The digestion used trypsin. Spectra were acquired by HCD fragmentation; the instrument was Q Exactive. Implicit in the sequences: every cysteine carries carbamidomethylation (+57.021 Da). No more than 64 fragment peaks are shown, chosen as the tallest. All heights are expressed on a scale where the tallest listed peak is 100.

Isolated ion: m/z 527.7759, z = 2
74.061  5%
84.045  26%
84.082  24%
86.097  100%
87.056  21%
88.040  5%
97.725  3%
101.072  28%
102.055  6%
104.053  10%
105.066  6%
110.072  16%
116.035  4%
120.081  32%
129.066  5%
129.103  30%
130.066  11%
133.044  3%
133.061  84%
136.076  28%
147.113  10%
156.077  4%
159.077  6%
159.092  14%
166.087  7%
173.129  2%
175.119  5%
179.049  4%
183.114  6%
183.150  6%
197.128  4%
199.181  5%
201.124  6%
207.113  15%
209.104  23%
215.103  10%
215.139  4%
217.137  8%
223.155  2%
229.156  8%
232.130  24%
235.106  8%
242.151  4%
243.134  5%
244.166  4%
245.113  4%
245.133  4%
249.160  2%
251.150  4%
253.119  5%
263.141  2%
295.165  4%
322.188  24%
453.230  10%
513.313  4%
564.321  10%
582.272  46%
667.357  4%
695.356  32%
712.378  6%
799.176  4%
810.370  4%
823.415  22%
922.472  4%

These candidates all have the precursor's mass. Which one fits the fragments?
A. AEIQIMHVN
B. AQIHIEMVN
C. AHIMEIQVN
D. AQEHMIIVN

Option C: AHIMEIQVN.

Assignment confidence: 0.99
Interpreted peaks: [(133.061, "y1"), (232.130, "y2"), (209.104, "b2"), (322.188, "b3"), (453.230, "b4"), (582.272, "b5"), (695.356, "b6"), (823.415, "b7"), (116.035, "y1-NH3"), (215.103, "y2-NH3"), (667.357, "a6"), (215.139, "internal-EI-CO"), (217.137, "internal-IM-CO"), (223.155, "internal-HI-CO"), (242.151, "internal-IQ"), (243.134, "internal-EI"), (245.133, "internal-IM"), (251.150, "internal-HI"), (84.045, "Imm-E-H2O"), (86.097, "Imm-L/I"), (87.056, "Imm-N"), (101.072, "Imm-Q"), (102.055, "Imm-E"), (104.053, "Imm-M"), (110.072, "Imm-H")]